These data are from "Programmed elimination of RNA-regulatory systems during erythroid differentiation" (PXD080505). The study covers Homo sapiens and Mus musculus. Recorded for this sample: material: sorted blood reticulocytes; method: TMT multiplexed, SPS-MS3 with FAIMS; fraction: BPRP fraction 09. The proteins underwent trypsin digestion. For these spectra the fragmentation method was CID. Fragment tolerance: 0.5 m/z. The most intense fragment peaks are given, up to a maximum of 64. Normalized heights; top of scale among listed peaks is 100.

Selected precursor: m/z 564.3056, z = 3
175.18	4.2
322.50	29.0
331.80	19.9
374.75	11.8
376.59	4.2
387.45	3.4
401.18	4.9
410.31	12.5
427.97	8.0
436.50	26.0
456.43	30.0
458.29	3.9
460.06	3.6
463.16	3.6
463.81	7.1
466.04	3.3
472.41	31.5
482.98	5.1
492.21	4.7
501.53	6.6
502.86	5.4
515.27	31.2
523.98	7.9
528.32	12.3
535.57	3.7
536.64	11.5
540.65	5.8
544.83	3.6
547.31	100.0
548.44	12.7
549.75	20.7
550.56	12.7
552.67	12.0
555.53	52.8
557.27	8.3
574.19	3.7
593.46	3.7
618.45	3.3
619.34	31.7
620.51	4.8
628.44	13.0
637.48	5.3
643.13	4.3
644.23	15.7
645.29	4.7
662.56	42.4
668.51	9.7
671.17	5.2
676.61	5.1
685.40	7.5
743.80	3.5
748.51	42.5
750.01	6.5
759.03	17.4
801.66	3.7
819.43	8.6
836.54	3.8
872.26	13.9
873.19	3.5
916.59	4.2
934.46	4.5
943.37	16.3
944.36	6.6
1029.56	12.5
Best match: (+229.16)-LLYEAN(-17.03)LPENFR
Estimated confidence: medium, 75%
Runners-up: nothing close
Annotated peaks:
* 547.31 = y4-H2O
* 748.51 = b4
* 662.56 = y5
* 619.34 = b3
* 472.41 = y8++
* 515.27 = b7++
* 456.43 = b2
* 436.50 = y3 or y7++
* 331.80 = y5++
* 759.03 = b11++
* 943.37 = y8
* 644.23 = y5-H2O
* 872.26 = y7
* 628.44 = b9++
* 548.44 = y4-H2O 13C
* 410.31 = b5++
* 1029.56 = b7
* 374.75 = b4++
* 536.64 = y9++
* 819.43 = b5
* 427.97 = y7-H2O++
* 685.40 = b10++
* 944.36 = y8 13C
* 620.51 = b3 13C
* 645.29 = y5-H2O 13C
* 175.18 = y1
* 916.59 = b6
* 873.19 = y7 13C
* 618.45 = y10++